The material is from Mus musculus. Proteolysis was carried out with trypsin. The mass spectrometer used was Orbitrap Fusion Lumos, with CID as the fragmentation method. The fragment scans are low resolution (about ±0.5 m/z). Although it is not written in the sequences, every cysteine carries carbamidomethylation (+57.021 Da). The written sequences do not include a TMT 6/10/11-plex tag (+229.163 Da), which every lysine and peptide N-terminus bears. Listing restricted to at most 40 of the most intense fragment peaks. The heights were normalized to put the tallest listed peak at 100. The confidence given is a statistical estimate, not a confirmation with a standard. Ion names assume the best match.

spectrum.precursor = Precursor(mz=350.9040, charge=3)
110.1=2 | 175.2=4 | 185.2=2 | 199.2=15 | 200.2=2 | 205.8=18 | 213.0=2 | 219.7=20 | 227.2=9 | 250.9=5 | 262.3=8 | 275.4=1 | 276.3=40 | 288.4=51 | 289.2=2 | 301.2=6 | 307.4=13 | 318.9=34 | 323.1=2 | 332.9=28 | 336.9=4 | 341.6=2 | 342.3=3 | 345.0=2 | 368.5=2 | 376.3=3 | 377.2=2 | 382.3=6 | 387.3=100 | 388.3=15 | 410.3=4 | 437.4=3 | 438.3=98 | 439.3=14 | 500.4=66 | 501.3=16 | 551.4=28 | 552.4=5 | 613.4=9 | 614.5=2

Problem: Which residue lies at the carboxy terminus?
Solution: Arginine [R].

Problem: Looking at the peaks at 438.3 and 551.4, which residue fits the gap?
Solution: The gap comes to 113.1. The residue that fits is leucine or isoleucine (L/I), residue mass 113.1.

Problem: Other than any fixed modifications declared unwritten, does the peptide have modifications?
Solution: No, nothing to report.

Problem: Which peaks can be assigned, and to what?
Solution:
y_1+: 175.2
y_2+: 288.4
y_3+: 387.3
y_4+: 500.4
y_5+: 613.4
y_5++: 307.4
b_1+: 301.2
b_2+: 438.3
b_2++: 219.7
b_3+: 551.4
b_3++: 276.3
b_4++: 332.9
b_5++: 382.3
a_2+: 410.3
imm H: 110.1
y_3+ iso1: 388.3
b_2+ iso1: 439.3
y_4+ iso1: 501.3
b_3+ iso1: 552.4
y_5+ iso1: 614.5

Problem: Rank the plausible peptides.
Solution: AHLIVLR, probability 0.99